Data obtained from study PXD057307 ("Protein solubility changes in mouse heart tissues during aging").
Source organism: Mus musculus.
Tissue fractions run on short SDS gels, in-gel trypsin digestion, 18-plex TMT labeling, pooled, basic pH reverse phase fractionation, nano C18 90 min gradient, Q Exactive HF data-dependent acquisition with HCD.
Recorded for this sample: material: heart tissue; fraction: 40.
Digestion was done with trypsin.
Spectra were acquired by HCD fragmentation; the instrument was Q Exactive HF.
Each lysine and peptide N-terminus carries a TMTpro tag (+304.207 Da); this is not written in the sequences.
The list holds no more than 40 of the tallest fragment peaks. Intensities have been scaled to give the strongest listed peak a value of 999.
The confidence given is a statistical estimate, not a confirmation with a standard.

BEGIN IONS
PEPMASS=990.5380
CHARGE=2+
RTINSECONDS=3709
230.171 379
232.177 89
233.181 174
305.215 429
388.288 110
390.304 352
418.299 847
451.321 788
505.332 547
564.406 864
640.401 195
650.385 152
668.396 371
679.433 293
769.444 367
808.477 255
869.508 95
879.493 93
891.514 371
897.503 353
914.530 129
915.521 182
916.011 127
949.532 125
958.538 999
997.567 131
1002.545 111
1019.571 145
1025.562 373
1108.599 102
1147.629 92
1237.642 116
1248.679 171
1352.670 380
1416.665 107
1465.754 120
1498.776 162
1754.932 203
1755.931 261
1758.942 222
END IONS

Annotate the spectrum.
305.22: whole tag, 390.30: a1, 418.30: b1, 451.32: y1, 505.33: b2, 564.41: y2, 640.40: a3, 650.39: b3-18, 668.40: b3, 679.43: y3, 769.44: b4, 808.48: y4, 869.51: a5, 879.49: b5-18, 891.51: y5-64, 897.50: b5, 958.54: prec-64^2+, 997.57: a6, 1019.57: y6-64, 1025.56: b6, 1108.60: b7-64, 1147.63: y7-64, 1237.64: b8-64, 1248.68: y8-64, 1352.67: b9-64, 1416.67: b9, 1465.75: b10-64, 1498.78: y10-64

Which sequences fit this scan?
LSYTQQM[+15.9949]EDLK (confidence 0.99)

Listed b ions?
b1, b2, b3, b4, b5, b6 and b9.

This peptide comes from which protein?
Myosin-6 (Myh6, Q02566), residues 1308 to 1318.

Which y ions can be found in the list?
y1, y2, y3 and y4.